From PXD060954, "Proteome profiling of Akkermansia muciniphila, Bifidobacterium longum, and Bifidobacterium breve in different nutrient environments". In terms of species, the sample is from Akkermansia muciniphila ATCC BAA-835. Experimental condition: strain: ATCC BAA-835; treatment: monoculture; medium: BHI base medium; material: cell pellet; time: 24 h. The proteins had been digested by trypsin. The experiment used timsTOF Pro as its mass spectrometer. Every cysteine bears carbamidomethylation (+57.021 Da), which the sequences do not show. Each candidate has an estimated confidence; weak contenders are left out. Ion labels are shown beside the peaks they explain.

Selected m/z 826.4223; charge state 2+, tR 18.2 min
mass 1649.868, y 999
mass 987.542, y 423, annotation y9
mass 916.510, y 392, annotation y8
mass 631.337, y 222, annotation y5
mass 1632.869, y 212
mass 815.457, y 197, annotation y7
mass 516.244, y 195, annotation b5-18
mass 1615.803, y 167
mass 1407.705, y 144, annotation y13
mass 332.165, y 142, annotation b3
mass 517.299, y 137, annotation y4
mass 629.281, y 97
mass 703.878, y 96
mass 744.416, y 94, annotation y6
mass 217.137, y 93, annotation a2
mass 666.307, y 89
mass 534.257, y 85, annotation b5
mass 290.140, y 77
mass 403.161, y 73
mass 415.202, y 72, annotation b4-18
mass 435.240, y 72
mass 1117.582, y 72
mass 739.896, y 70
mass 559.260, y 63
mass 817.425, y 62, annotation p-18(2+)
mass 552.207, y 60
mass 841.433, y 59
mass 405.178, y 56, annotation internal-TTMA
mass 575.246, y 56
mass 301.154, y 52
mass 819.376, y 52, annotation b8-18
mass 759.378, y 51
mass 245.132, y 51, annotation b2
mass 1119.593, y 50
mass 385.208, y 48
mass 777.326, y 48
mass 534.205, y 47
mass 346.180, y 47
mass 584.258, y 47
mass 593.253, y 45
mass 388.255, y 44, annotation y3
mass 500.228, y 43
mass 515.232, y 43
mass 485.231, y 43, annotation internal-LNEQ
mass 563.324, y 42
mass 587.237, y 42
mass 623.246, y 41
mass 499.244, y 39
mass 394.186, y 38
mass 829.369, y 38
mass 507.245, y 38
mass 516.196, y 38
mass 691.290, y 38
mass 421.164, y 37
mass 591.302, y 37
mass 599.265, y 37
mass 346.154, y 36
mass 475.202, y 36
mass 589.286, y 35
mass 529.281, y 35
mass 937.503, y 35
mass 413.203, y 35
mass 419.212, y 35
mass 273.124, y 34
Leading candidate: MISTTMATALNEQIK, firm, 99%
Formula: C69H122N18O24S2
Precursor mass error: -1.2 ppm
Explained intensity: 41%
Backbone bonds with an ion: 10 of 14
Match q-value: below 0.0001
Residues whose order the peaks leave open: M1-I2, Q13-K15